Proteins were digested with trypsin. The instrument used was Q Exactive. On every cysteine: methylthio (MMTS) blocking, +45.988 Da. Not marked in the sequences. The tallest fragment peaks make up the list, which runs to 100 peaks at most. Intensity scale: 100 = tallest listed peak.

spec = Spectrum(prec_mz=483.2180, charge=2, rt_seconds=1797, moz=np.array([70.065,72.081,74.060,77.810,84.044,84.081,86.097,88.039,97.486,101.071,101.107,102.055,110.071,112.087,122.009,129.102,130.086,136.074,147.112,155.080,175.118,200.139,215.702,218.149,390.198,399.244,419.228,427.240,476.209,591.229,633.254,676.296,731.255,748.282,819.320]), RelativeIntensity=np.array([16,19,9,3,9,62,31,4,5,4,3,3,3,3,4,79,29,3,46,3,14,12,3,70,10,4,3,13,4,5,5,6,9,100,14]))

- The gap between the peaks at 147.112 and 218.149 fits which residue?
  The separation is 71.037, consistent with alanine (A) at residue mass 71.037.

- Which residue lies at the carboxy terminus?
  Residue: lysine (K).

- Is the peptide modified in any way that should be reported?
  No, none.

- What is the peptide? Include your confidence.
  {"RGNVCGDAK": 0.99}

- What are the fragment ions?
  72.081 = Imm-V | 84.081 = Imm-K-17 | 88.039 = Imm-D | 101.107 = Imm-K | 112.087 = Imm-R-17 | 129.102 = y_1-18 | 130.086 = y_1-17 | 147.112 = y_1 | 200.139 = y_2-18 | 218.149 = y_2 | 390.198 = y_4 | 399.244 = a_4 | 427.240 = b_4 | 633.254 = b_6 | 731.255 = b_7-17 | 748.282 = b_7 | 819.320 = b_8

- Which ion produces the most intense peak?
  The peak at m/z 748.282 is the ion b_7, which here means the first 7 residues (RGNVCGD), charge 1+.

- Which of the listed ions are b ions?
  b4, b6, b7 and b8.